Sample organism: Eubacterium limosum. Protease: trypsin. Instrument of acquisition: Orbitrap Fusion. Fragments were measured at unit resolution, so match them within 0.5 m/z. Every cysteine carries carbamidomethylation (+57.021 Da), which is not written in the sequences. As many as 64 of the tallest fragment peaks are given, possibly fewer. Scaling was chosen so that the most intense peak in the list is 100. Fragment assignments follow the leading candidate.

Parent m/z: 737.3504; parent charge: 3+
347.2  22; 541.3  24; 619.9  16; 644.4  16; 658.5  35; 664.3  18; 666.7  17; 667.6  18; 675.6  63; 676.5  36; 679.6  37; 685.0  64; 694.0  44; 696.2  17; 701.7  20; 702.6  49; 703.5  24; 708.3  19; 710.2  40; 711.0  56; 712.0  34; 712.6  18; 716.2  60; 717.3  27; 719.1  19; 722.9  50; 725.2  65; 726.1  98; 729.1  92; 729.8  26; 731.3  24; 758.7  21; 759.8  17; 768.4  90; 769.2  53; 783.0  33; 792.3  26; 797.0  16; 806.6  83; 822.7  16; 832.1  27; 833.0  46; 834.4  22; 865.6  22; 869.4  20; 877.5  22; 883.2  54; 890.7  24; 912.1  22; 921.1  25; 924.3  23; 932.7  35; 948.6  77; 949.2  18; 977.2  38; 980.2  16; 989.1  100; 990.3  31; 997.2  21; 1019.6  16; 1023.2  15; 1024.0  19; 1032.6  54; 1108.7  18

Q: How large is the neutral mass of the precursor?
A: Take the m/z, subtract 1.00728, multiply what remains by 3, and you get 2209.029 Da.

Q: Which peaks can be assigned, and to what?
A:
347.2,y(3)
667.6,b(13)^2
768.4,b(15)^2
797.0,b(16)^2
806.6,y(8)
877.5,y(9)
883.2,b(18)^2
932.7,b(19)^2
980.2,b(20)-H2O^2 or y(20)^2
989.1,b(20)^2
1032.6,b(21)^2
1108.7,y(12)

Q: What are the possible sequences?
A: HIVFACDAGMGSSAMGATVLSK, 99%

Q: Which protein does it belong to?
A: Mannitol-specific phosphotransferase enzyme IIA component (PTZ04_10125, A0ABT5UNT7), residues 373 to 394; number of other genes with the same peptide: 2.

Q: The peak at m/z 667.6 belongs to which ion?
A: m/z 667.6, ion b(13)^2, the first 13 residues (HIVFACDAGMGSS), charge 2+.

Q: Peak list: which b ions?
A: b13, b15, b16, b18, b19, b20 and b21.

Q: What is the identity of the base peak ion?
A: m/z 989.1 is assigned as b(20)^2, that is, the first 20 residues (HIVFACDAGMGSSAMGATVL), charge 2+.